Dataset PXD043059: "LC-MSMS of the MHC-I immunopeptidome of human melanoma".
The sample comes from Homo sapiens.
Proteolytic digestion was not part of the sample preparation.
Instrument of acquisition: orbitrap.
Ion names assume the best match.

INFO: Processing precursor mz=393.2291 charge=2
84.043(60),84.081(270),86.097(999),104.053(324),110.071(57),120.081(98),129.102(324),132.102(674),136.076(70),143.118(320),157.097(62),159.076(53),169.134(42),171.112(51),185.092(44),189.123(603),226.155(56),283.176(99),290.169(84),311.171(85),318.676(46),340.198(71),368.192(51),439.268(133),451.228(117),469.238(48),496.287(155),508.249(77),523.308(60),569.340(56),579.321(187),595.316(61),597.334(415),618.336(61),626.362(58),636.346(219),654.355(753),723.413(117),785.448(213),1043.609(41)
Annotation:
y1	132.102
y2	189.123
y3	290.169
b2	226.155
b3	283.176
b4	340.198
b5	439.268
b6	496.287
b7	597.334
b8	654.355
y2-H2O	171.112
b7-H2O	579.321
b8-H2O	636.346
b8-H2O(2+)	318.676
a7	569.340
a8	626.362
parent	785.448
internal GV-CO	129.102
internal GV	157.097
internal GT	159.076
internal PGGV	311.171
internal PGGVG	368.192
internal PGGVGT	469.238
Imm-K-NH3	84.081
Imm-L/I	86.097
Sequences that fit:
1. KPGGVGTGL: 99%
Calculated monoisotopic mass: 784.4443 Da
Precursor mass error: -0.8 ppm
Explained intensity: 79%
Bonds covered: 7 of 8
Organism: Homo sapiens
Measured neutral mass: 784.444 Da
Stretches of unproven order: K1-P2